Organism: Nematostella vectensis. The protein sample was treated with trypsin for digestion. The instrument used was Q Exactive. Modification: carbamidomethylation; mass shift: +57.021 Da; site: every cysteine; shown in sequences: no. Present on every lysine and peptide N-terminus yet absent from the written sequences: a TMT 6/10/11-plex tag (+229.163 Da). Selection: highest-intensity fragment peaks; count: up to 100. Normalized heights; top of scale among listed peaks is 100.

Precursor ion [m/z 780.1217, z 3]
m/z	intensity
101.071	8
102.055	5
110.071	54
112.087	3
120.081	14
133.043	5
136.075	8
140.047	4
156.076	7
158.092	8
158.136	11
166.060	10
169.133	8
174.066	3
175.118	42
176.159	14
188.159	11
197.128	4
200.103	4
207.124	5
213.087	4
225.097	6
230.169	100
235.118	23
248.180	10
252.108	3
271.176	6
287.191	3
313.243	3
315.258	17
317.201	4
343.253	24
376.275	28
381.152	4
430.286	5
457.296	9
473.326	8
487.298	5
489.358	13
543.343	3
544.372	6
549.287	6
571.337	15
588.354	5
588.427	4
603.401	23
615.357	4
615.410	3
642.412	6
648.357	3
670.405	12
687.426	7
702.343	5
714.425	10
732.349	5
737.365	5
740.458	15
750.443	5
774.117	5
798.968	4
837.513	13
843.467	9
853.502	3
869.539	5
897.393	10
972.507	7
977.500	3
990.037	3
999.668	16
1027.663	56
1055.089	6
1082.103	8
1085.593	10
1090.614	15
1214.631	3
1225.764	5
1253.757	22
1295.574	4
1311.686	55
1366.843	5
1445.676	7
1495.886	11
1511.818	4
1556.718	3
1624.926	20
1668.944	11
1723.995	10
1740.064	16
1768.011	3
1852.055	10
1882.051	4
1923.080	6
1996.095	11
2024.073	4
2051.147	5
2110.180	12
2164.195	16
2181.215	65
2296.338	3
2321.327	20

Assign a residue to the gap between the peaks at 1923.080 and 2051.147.
Gap 128.067: glutamine (Q), residue mass 128.059.

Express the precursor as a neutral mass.
Neutral mass = 3 × (m/z − 1.00728) = 2337.343 Da.

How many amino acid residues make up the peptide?
Peptide length = 16 residues.

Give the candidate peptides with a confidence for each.
- LNNVKPELEEVQAQLR (99%)

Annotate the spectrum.
101.071 (immonium Q), 102.055 (immonium E), 112.087 (immonium R-17), 158.092 (y1-17), 175.118 (y1), 230.169 (cleaved tag), 271.176 (y2-17), 315.258 (a1), 343.253 (b1), 457.296 (b2), 487.298 (y4), 543.343 (a3), 571.337 (b3), 615.357 (y5), 642.412 (a4), 670.405 (b4), 714.425 (y6), 774.117 (parent-18^3), 843.467 (y7), 853.502 (b11-18^2), 972.507 (y8), 990.037 (y15-17^2), 999.668 (a5), 1027.663 (b5), 1085.593 (y9), 1214.631 (y10), 1225.764 (a7), 1253.757 (b7), 1311.686 (y11), 1366.843 (b8), 1495.886 (b9), 1624.926 (b10), 1668.944 (y12), 1723.995 (b11), 1768.011 (y13), 1852.055 (b12), 1882.051 (y14), 1923.080 (b13), 1996.095 (y15), 2051.147 (b14)

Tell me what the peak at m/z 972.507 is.
Peak m/z 972.507 -> y8: the last 8 residues (EEVQAQLR), charge 1+.

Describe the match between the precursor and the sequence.
Theoretical m/z = 780.1213, thus error = +0.5 ppm.

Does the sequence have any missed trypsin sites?
No, none.

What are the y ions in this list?
y1, y4, y5, y6, y7, y8, y9, y10, y11, y12, y13, y14 and y15.